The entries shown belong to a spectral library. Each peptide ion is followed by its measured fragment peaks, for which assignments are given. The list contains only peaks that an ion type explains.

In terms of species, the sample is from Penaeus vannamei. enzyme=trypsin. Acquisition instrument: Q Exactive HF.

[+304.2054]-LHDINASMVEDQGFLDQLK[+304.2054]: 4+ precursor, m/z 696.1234
451.315:100 y1; 564.399:64 y2; 418.294:36 b1; 519.285:22 b7-H2O^2; 305.209:17 cleaved tag; 528.291:13 b7^2
101.071:11 Q immonium; 584.804:9 b8-H2O^2; 807.486:9 y4; 484.775:8 b6^2; 344.142:7 int. VED; 643.346:7 b9^2
102.055:7 E immonium; 857.920:6 b13^2; 449.256:6 b5^2; 593.812:5 b8^2; 765.377:5 b11^2; 335.696:5 b3^2
392.238:5 b4^2; 110.072:4 H immonium; 707.868:4 b10^2
Match confidence: 99%